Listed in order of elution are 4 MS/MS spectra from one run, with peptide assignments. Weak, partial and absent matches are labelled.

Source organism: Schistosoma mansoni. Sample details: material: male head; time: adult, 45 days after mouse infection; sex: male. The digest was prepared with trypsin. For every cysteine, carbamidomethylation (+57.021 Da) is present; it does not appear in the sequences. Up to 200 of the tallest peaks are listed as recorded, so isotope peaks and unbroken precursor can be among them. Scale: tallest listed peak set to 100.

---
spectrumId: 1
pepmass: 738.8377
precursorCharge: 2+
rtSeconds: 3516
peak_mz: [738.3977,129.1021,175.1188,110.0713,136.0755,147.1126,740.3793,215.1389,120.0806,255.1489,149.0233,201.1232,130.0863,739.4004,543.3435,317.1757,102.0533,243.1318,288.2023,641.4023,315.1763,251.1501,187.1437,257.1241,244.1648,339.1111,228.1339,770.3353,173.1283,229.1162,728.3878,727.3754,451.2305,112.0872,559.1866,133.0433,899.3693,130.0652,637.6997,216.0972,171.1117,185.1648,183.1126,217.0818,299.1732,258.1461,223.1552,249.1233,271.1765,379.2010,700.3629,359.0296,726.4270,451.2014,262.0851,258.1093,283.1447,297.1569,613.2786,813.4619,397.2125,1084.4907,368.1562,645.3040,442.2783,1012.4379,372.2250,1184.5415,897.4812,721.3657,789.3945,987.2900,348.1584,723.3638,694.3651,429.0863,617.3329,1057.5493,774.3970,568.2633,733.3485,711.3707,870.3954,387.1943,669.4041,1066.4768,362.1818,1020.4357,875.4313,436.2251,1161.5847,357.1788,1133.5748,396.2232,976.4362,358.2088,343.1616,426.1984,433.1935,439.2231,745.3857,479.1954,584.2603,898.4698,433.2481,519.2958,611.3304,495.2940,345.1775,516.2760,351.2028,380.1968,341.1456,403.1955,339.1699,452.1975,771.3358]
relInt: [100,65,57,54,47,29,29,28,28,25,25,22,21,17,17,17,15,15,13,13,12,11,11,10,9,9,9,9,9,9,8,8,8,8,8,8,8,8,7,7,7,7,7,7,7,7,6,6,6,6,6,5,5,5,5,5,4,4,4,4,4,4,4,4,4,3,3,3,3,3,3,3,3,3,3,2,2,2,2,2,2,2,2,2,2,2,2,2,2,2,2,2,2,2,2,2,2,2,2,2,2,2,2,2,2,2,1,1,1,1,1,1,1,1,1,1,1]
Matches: unknown
Precursor neutral mass: 1475.661 Da

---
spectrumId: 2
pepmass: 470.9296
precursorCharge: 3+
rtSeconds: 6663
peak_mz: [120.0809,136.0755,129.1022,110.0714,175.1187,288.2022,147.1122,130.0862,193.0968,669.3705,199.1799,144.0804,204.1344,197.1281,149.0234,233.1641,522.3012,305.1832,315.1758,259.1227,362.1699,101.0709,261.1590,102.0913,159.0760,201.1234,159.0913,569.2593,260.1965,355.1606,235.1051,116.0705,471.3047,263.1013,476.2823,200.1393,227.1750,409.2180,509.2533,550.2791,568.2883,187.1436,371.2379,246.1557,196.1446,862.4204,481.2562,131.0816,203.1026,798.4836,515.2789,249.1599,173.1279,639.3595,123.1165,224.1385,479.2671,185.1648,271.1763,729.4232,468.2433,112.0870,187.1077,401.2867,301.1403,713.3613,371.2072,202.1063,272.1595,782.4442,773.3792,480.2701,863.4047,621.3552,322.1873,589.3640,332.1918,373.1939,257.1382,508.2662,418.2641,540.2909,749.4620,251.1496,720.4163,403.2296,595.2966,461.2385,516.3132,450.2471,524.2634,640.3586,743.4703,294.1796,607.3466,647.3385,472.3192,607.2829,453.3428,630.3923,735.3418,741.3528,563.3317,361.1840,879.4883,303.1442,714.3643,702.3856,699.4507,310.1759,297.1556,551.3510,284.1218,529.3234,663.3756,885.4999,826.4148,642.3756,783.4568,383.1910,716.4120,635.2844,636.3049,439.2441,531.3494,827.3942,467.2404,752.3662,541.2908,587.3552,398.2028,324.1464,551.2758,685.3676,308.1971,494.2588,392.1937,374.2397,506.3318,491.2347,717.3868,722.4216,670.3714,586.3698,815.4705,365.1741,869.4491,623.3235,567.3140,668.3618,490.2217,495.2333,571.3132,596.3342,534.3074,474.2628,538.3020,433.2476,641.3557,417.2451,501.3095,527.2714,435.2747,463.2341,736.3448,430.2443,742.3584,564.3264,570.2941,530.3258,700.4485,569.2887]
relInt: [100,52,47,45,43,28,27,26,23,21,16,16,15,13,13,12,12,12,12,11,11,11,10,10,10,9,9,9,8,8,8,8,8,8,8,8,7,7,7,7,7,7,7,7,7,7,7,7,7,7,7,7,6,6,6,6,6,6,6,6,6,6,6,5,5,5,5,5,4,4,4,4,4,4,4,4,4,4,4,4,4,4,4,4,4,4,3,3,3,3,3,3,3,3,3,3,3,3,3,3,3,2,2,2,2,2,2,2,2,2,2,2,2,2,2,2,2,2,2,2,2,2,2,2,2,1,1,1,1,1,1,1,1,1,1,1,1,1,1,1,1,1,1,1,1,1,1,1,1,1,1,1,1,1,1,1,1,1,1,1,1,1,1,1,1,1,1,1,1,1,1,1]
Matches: none found
Precursor neutral mass: 1409.767 Da

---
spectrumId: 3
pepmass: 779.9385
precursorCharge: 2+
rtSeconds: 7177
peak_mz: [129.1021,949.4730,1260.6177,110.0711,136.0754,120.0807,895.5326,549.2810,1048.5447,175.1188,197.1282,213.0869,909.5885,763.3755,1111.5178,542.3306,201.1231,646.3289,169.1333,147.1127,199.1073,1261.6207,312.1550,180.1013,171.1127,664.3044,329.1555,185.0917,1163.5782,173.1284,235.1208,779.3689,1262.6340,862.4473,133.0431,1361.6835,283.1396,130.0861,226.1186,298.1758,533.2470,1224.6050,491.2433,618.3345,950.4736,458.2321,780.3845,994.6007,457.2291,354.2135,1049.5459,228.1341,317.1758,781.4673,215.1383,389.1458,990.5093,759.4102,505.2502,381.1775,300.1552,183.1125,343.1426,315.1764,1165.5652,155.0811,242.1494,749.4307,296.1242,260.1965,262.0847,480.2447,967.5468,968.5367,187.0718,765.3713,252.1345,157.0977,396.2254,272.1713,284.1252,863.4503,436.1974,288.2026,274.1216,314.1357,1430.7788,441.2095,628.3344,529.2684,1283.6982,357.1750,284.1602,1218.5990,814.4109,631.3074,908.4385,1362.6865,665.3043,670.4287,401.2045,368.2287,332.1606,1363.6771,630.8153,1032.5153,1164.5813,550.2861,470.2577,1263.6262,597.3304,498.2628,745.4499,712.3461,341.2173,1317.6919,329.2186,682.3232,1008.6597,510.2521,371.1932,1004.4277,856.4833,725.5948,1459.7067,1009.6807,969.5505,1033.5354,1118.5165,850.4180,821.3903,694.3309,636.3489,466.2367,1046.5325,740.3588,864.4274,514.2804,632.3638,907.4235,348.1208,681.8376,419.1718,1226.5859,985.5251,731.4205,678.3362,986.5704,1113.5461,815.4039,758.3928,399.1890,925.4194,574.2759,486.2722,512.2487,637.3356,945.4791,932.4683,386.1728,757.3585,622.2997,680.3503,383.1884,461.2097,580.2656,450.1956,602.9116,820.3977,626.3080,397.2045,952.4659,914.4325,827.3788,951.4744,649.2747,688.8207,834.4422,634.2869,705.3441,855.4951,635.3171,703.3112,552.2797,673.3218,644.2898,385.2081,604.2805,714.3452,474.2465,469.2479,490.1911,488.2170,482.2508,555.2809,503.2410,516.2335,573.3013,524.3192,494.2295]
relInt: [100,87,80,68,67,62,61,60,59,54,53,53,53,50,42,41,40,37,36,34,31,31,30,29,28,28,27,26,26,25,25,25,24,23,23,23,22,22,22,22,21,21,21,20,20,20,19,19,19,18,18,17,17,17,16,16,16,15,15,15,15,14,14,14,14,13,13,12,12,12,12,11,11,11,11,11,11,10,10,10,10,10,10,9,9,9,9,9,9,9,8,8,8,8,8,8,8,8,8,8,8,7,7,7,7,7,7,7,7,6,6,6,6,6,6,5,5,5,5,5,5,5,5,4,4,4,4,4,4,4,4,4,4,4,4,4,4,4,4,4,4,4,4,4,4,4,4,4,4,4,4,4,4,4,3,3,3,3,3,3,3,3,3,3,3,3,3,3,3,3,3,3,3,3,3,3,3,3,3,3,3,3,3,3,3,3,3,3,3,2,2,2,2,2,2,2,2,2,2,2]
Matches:
1. KFCDVPQGILLIR | 65%
Precursor neutral mass: 1557.862 Da
Peaks accounted for: immonium F = 120.0807; immonium C(cam) = 133.0431; y1 = 175.1188; y2 = 288.2026; b3-17 = 419.1718; b3 = 436.1974; b11(2+) = 636.3489; y8 = 909.5885; y9 = 1008.6597; y11 = 1283.6982; y12 = 1430.7788
Another precursor seems to contribute: VPTPDVSVVDLTCR (2+), giving b2 = 197.1282; b3 = 298.1758; b5 = 510.2521; y4 = 549.2810; y5 = 664.3044; y6 = 763.3755; y7 = 862.4473; y8 = 949.4730; y9 = 1048.5447; y11 = 1260.6177

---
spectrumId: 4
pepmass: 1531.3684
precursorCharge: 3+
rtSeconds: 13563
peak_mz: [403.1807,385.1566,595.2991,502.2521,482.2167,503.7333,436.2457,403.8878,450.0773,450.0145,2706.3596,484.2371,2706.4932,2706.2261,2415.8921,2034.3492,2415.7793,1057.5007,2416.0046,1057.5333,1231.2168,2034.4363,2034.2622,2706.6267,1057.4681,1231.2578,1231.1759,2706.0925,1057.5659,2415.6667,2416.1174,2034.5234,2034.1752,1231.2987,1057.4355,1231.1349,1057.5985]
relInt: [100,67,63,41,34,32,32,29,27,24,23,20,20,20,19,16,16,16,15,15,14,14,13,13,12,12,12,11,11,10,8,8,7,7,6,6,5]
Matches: unidentified
Precursor neutral mass: 4591.083 Da